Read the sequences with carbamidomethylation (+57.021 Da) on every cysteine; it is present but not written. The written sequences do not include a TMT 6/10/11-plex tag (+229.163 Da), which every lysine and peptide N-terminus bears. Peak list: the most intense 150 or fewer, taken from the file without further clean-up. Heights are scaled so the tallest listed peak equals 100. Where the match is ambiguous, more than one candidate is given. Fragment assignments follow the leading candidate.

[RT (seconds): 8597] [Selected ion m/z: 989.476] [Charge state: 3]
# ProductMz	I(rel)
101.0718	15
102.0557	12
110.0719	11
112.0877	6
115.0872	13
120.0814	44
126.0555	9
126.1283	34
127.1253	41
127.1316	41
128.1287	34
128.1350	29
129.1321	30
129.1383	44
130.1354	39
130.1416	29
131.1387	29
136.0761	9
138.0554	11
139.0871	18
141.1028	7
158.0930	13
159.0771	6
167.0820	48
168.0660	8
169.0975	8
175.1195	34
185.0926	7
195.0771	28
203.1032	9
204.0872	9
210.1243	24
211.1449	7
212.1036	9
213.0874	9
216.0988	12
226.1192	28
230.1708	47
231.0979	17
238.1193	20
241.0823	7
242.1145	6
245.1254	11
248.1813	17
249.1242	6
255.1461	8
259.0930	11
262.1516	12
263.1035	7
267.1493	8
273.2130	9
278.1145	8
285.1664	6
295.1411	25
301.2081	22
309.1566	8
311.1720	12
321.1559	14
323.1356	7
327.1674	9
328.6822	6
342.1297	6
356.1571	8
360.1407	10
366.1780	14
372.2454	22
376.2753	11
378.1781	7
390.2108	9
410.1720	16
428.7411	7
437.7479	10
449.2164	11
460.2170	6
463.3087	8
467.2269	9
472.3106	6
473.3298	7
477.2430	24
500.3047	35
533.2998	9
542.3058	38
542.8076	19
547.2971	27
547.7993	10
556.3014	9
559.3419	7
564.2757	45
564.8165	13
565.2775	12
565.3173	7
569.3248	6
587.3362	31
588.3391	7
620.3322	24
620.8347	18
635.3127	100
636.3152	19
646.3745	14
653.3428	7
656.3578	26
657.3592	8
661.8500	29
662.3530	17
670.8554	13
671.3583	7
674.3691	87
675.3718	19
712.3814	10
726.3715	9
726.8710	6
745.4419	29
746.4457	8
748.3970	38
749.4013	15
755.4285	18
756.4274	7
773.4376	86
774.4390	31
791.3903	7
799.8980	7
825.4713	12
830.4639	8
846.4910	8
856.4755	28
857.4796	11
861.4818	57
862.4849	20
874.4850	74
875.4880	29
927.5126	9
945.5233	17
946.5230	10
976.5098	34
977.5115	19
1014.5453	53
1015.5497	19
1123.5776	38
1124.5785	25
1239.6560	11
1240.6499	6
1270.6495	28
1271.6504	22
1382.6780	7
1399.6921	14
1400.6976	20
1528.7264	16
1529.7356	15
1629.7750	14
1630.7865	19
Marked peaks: 635.31 y6, 674.37 b5, 773.44 b6, 874.49 b7, 861.48 y8, 1014.55 b9-H3PO4, 230.17 cleaved tag, 564.28 y5, 120.08 Imm-F, 129.14 tag reporter, 127.13 tag reporter, 127.13 tag reporter, 130.14 tag reporter, 748.40 y7, 1123.58 y10, 500.30 b3, 175.12 y1, 128.13 tag reporter, 976.51 y9, 126.13 tag reporter, 774.44 b6 M+1, 587.34 b4, 129.13 tag reporter, 745.44 a6, 131.14 tag reporter, 128.14 tag reporter, 875.49 b7 M+1, 130.14 tag reporter, 226.12 int(PQ), 1270.65 y11, 856.48 b7-H2O, 656.36 b5-H2O, 1124.58 y10 M+1, 477.24 y4, 372.25 b2, 1271.65 y11 M+1, 301.21 b1, 862.48 y8 M+1, 1400.70 y12 M+1, 636.32 y6 M+1, 1015.55 b9-H3PO4 M+1, 675.37 b5 M+1, 977.51 y9 M+1, 1630.79 y14 M+1, 755.43 b6-H2O, 231.10 int(TE), 945.52 b8, 410.17 int(FFD), 1528.73 y13, 749.40 y7 M+1, 101.07 Imm-Q, 1529.74 y13 M+1, 1399.69 y12, 646.37 a5, 1629.78 y14, 158.09 y1-NH3, 102.06 Imm-E, 216.10 int(QS), 565.28 y5 M+1, 262.15 y2, 857.48 b7-H2O M+1, 245.13 y2-NH3, 259.09 int(EE), 1239.66 b11-H3PO4, 946.52 b8 M+1, 360.14 int(TEE), 213.09 int(TE-H2O), 390.21 y3, 203.10 int(TE-CO), 327.17 int(PQT), 927.51 b8-H2O, 273.21 a1, 309.16 y6-H2O 2+, 846.49 a7, 746.45 a6 M+1, 657.36 b5-H2O M+1, 588.34 b4 M+1, 756.43 b6-H2O M+1, 263.10 int(FD), 559.34 a4, 241.08 int(EE-H2O), 460.22 y4-NH3, 112.09 Imm-R-NH3, 1240.65 b11-H3PO4 M+1, 342.13 int(TEE-H2O), 472.31 a3, 159.08 int(AS), 569.32 b4-H2O
Peptide: AAQSSVTAS[Phospho]PQTEEFFDLIASSQSR
Assignment confidence: 0.99
Not ruled out: -
Formula: C121[13C]4H198N32[15N]O48P; Calculated monoisotopic mass: 2965.3909 Da; Share of listed intensity explained: 73%; Backbone bonds with an ion: 22 of 24; Species: Mus musculus; Precursor neutral mass: 2965.406 Da

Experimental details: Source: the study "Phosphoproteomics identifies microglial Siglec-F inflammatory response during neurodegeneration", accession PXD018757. The sample under study is from Mus musculus. Urea lysis, trypsin digestion, TMT 6/10-plex labelling, pTyr IP plus IMAC, pSer/pThr motif IP, high-pH fractionation, Fe-NTA; nanoLC-MS/MS on Q Exactive Plus/HF-X Orbitrap, HCD. Protease: trypsin. Method used for fragmentation: HCD.